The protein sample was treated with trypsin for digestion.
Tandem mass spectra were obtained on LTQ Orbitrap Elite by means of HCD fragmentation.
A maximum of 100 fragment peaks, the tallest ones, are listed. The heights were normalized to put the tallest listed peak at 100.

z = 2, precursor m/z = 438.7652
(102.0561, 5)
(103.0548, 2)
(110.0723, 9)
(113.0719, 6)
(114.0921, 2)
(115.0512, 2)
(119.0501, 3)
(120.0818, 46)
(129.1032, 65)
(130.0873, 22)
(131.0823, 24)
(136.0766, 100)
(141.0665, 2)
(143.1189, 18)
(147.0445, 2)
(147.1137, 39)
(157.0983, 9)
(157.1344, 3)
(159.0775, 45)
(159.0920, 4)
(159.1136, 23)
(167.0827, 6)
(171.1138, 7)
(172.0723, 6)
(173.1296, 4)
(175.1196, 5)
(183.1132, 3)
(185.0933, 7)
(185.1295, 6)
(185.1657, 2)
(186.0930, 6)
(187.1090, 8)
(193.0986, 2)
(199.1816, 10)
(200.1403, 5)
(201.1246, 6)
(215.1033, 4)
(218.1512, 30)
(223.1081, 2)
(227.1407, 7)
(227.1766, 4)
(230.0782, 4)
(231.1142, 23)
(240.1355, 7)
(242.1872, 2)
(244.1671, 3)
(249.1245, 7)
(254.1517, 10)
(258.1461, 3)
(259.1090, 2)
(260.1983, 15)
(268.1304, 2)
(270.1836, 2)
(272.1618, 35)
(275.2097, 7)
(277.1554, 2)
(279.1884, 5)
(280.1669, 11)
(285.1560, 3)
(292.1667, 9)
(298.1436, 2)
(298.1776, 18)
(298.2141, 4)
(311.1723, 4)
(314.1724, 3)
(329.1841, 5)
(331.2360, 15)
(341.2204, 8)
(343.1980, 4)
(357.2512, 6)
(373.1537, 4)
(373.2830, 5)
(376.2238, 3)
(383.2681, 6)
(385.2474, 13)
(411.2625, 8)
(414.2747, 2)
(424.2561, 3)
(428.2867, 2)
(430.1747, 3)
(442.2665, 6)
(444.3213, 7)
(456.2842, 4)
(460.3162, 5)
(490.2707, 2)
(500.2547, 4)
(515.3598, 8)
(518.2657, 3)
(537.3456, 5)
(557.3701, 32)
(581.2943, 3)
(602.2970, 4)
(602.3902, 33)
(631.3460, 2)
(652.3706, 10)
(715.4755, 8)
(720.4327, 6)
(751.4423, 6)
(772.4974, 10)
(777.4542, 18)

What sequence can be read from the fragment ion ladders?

Precursor neutral mass is 875.516 Da (m/z 438.7652, charge state 2+).

y fragments, read from the C-terminus, starting with one water and one proton (19.018):
y1 147.1137: +128.0959 = K
y2 260.1983: +113.0846 = L/I
y3 373.2830: +113.0847 = L/I
y4 460.3162: +87.0332 = S
y5 557.3701: +97.0539 = P
y6 720.4327: +163.0626 = Y
y7 777.4542: +57.0215 = G
Whole peptide (MH+) minus the last y ion: 99.07 = V

The matched peptide is VGYPSLLK, calculated mass 875.512 Da. The steps do not tell L from I, so the letters chosen there are not shown by the ladders.

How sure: 0.99
Fragment ions: 129.1032 [a2], 130.0873 [y1-NH3], 136.0766 [Imm-Y], 147.1137 [y1], 157.0983 [b2], 242.1872 [y2-H2O], 260.1983 [y2], 270.1836 [y5-H2O++], 279.1884 [y5++], 280.1669 [int. PSL-H2O], 292.1667 [a3], 298.1776 [int. PSL], 373.2830 [y3], 411.2625 [int. PSLL], 460.3162 [y4], 557.3701 [y5], 720.4327 [y6], 777.4542 [y7]